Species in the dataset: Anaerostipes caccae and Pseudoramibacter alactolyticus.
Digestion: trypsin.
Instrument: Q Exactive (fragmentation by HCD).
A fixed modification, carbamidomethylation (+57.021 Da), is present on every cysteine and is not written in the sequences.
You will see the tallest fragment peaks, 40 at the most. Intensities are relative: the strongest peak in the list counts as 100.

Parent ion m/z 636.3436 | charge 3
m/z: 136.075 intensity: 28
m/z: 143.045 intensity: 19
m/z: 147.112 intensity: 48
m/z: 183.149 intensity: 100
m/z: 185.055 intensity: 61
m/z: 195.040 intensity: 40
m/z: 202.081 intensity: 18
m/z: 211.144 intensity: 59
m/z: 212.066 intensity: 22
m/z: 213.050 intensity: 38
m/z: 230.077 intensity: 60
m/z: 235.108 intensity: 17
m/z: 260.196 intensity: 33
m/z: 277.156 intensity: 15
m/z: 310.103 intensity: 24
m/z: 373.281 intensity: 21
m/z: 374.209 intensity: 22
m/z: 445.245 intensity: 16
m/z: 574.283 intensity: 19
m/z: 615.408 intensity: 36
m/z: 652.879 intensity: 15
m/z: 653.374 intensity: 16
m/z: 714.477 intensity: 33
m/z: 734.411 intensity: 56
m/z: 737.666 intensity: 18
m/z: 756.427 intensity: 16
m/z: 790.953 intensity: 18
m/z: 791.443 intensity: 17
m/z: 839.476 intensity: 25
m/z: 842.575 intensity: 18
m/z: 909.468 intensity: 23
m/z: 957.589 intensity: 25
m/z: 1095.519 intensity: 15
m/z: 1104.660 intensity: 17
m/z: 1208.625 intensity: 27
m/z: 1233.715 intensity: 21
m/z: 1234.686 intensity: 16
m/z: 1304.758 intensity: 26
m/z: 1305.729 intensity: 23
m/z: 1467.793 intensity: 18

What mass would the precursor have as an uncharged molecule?
Multiplying (m/z − 1.00728) by 3 gives a neutral mass of 1906.009 Da.

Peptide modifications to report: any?
No, none.

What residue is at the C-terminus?
Lysine, i.e. K.

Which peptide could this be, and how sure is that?
DNPLYAEFDKVLEILK (confidence 99%)

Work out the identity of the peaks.
136.075: immonium Y; 147.112: y1; 183.149: internal-PL-CO; 202.081: a2; 211.144: internal-PL; 212.066: b2-H2O; 213.050: b2-NH3; 230.077: b2; 235.108: internal-YA; 260.196: y2; 277.156: internal-LY; 310.103: b3-NH3; 373.281: y3; 374.209: internal-PLY; 445.245: internal-PLYA; 574.283: internal-PLYAE; 615.408: y5; 652.879: y11(2+); 714.477: y6; 734.411: y12(2+); 790.953: y13(2+); 839.476: y14(2+); 842.575: y7; 957.589: y8; 1104.660: y9; 1233.715: y10; 1304.758: y11; 1467.793: y12

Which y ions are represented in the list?
y1, y2, y3, y5, y6, y7, y8, y9, y10, y11, y12, y13 and y14.

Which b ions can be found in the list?
b2.